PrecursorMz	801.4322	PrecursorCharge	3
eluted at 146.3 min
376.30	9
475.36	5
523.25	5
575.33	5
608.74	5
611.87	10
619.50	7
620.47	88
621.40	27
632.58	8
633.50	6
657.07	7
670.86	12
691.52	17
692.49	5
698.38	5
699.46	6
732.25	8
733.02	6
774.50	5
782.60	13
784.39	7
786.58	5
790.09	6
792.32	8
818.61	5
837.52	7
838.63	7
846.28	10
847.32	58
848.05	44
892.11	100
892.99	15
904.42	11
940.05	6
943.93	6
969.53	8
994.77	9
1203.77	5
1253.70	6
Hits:
1. [+229.1629]-YWPLYGEDPITFAPFK[+229.1629]	confident, 99%
Mods: a TMT 6/10/11-plex tag on the N-terminus and a TMT 6/10/11-plex tag on K16
Precursor mass error: -0.7 ppm
Explained intensity: 57%
Cleavages seen: 7 of 15
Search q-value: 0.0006
Taxon: Homo sapiens
Measured neutral mass: 2401.275 Da
Order not fixed by the main ion series: Y1-D8, P9-I10
Identified fragments:
- y1, 376.30
- y2, 523.25
- y8++, 575.33
- y3, 620.47
- y3 iso1, 621.40
- y4, 691.52
- y4 iso1, 692.49
- b10++, 732.25
- y5, 838.63
- b12-H2O++, 847.32
- b13++, 892.11
- b8, 1253.70

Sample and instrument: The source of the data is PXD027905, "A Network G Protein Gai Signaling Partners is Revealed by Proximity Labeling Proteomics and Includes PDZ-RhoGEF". Source species: Homo sapiens. Digested with trypsin. Mass spectrometer: Orbitrap Fusion. Fragmentation method: CID. Fragments were measured at unit resolution, so match them within 0.5 m/z.